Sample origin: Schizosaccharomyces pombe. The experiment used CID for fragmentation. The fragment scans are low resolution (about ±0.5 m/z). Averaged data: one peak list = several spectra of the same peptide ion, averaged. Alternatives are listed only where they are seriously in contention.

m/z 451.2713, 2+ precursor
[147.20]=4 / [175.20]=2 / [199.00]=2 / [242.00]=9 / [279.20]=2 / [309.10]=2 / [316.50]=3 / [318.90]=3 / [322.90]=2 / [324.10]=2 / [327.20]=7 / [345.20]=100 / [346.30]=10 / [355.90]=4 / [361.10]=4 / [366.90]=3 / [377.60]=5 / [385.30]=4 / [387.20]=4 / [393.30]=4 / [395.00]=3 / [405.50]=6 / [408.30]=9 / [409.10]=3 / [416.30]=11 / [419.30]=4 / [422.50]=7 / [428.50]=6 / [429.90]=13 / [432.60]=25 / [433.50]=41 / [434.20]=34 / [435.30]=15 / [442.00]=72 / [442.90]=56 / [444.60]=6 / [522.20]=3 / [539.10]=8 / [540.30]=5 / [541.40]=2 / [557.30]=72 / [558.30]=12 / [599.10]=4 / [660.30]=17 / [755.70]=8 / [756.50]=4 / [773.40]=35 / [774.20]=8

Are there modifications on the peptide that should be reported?
Nope.

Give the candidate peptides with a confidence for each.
{"KLTVDPTK": "98%"}

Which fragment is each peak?
345.20  y3
557.30  b5
442.00  precursor-H2O++
773.40  y7
660.30  y6
558.30  b5 isotope
242.00  b2
327.20  y3-H2O
147.20  y1
387.20  y7++

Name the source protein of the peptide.
Large ribosomal subunit protein mL53 (mrpl44, P62506), residues 68 to 75.

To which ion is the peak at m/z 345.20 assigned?
The ion y3 gives the peak at m/z 345.20; it corresponds to the last 3 residues (PTK), charge 1+.

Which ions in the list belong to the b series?
b2 and b5.

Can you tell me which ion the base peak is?
At m/z 345.20: y3, corresponding to the last 3 residues (PTK), charge 1+.